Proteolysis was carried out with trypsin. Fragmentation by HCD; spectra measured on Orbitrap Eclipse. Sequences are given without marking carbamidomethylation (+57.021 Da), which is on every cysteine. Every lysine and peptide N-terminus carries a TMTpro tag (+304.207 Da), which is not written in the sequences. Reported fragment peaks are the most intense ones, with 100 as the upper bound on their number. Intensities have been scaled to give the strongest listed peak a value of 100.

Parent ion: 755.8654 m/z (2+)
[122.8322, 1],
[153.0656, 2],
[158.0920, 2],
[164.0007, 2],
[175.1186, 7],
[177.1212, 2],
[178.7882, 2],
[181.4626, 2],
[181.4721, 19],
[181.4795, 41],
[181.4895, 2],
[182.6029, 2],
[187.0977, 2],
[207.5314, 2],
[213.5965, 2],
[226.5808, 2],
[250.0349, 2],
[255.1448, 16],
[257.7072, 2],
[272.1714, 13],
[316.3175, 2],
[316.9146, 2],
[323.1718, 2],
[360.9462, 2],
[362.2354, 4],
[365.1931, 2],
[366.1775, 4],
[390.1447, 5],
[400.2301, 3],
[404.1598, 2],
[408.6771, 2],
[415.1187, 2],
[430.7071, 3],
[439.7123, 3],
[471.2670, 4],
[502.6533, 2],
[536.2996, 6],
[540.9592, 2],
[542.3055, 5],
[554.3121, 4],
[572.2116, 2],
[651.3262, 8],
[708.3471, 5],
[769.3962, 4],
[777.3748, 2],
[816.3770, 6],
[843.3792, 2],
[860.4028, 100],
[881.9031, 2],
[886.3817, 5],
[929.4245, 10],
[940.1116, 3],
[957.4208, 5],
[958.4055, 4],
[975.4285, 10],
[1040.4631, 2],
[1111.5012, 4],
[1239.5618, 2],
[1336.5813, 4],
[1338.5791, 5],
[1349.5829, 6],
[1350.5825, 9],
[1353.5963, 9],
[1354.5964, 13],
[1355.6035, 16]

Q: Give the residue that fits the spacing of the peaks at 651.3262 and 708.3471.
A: gap=57.0209; residue=glycine (G); residue mass=57.0215

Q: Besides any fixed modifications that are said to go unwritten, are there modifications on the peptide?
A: Yes. The peptide carries the following: deamidation on N4.

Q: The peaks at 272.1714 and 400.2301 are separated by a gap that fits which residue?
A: The peaks are 128.0587 apart, matching glutamine (Q) with residue mass 128.0586.

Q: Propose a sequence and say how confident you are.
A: GSSN[Deamidated]GCTAAQPR
Confidence in the match: very high

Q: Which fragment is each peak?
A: y1 175.1186; y2 272.1714; y3 400.2301; y4 471.2670; y5 542.3055; y8 860.4028; y8++ 430.7071; y9 975.4285; b1 362.2354; b3 536.2996; b4 651.3262; b5 708.3471; b8 1040.4631; b9 1111.5012; b10 1239.5618; y1-NH3 158.0920; y2-NH3 255.1448; y8-NH3 843.3792; y9-H2O 957.4208; y9-NH3 958.4055; int(GCTA) 390.1447; int(CTAA) 404.1598

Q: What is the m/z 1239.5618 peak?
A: For m/z 1239.5618, the assignment is b10: the first 10 residues (GSSNGCTAAQ), charge 1+.

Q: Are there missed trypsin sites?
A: There are none.

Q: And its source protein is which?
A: BTB/POZ domain-containing protein 8 (Btbd8, D3YUB6, Mus musculus), residues 823 to 834.

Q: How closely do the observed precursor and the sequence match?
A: Since the calculated m/z is 755.8656, the error works out to -0.3 ppm.